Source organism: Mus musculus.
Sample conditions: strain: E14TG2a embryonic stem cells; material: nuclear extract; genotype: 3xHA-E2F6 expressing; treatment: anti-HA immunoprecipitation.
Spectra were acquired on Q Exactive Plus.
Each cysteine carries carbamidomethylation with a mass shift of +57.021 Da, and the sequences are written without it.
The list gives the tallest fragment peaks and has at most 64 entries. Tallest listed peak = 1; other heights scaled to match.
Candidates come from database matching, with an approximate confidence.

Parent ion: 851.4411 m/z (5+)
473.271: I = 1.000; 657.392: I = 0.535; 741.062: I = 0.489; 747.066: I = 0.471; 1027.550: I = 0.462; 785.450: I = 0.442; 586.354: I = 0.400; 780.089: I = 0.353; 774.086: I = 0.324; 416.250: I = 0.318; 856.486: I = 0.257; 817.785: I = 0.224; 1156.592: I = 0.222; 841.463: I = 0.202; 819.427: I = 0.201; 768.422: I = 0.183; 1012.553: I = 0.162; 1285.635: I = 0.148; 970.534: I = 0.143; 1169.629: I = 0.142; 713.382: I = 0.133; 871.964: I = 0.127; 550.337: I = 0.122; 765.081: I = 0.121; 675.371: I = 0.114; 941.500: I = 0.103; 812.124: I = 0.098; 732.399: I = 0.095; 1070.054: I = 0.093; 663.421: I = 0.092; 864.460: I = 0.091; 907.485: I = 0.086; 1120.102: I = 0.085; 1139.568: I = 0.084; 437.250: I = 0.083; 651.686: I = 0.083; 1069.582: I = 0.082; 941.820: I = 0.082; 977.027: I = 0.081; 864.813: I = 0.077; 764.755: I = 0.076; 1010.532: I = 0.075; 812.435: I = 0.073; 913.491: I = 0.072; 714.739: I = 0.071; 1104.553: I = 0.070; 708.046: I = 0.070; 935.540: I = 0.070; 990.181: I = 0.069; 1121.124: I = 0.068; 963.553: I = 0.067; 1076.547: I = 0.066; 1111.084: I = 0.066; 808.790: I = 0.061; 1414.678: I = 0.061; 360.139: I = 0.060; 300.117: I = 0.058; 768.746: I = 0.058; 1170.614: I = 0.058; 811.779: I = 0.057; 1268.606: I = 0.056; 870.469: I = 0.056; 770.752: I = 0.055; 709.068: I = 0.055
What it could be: {"TVVHLLSGKS[Phospho]PKKSAEPLANTVLASETEEEGNAQALGPTAK": "60%", "TVVHLLSGKSPKKS[Phospho]AEPLANTVLASETEEEGNAQALGPTAK": "20%", "TVVHLLS[Phospho]GKSPKKSAEPLANTVLASETEEEGNAQALGPTAK": "15%"}
Same sequence; the site is what is uncertain.
Protein match: Treacle protein (Tcof1, O08784); Species: Mus musculus; Measured neutral mass: 4252.169 Da
Marked peaks under the best match:
- 360.139: int(ETE)
- 416.250: y4
- 437.250: b4
- 473.271: y5
- 550.337: b5
- 586.354: y6
- 651.686: b18(3+)
- 657.392: y7
- 663.421: b6
- 675.371: b19(3+)
- 713.382: b20(3+)
- 747.066: b21(3+)
- 768.422: y8-17
- 780.089: b22(3+)
- 785.450: y8
- 817.785: b23(3+)
- 841.463: b24(3+)
- 856.486: y9
- 870.469: b25(3+)
- 871.964: b16(2+)
- 913.491: b26(3+)
- 963.553: b19-98(2+)
- 970.534: y10
- 977.027: b18(2+)
- 990.181: b28(3+)
- 1010.532: y11-17
- 1012.553: b19(2+)
- 1027.550: y11
- 1069.582: b20(2+)
- 1111.084: b21-18(2+)
- 1120.102: b21(2+)
- 1139.568: y12-17
- 1156.592: y12
- 1169.629: b22(2+)
- 1268.606: y13-17
- 1285.635: y13
- 1414.678: y14